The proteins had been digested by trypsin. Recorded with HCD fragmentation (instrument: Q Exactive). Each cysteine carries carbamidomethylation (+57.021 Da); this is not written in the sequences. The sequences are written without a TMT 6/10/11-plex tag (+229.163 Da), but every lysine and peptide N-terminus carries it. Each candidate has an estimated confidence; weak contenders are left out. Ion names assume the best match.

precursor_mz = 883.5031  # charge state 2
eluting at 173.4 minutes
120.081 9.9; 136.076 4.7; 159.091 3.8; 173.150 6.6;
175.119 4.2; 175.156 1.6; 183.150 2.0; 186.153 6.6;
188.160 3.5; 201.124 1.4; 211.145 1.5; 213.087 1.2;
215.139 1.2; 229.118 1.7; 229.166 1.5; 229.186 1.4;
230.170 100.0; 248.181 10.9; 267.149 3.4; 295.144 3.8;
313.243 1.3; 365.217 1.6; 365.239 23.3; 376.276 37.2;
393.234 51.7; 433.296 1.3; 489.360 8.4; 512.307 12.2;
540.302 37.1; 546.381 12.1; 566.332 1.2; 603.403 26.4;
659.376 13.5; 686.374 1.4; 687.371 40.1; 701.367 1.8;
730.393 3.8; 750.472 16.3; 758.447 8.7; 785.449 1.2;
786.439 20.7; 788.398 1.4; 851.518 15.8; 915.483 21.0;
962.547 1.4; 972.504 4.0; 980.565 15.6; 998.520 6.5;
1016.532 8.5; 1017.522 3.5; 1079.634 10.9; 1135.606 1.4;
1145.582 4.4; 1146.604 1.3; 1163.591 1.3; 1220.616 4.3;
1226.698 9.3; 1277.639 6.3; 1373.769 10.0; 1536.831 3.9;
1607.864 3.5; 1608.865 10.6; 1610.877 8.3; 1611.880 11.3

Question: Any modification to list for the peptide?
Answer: No.

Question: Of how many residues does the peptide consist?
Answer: Number of residues: 11.

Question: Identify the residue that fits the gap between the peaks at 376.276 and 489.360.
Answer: The step is 113.084; leucine or isoleucine (L/I) has residue mass 113.084 and matches it.

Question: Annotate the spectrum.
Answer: 376.276 y1; 489.360 y2; 546.381 y3; 603.403 y4; 750.472 y5; 851.518 y6; 980.565 y7; 1079.634 y8; 1226.698 y9; 1373.769 y10; 393.234 b1; 540.302 b2; 687.371 b3; 786.439 b4; 915.483 b5; 1016.532 b6; 1163.591 b7; 1220.616 b8; 1277.639 b9; 962.547 y7-H2O; 998.520 b6-H2O; 1145.582 b7-H2O; 365.239 a1; 512.307 a2; 659.376 a3; 758.447 a4; 1135.606 a7; 201.124 int(VE-CO); 229.118 int(VE); 267.149 int(FF-CO); 295.144 int(FF); 120.081 F immonium; 136.076 Y immonium; 230.170 whole tag

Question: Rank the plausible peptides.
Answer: YFFVETFGGLK (prob. 0.99)

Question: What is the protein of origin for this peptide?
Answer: Collagen alpha-6(VI) chain (COL6A6, A6NMZ7), residues 966 to 976.

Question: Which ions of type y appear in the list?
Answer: y1, y2, y3, y4, y5, y6, y7, y8, y9 and y10.

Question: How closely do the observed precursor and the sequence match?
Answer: The expected m/z is 883.5001, making the error +3.4 ppm.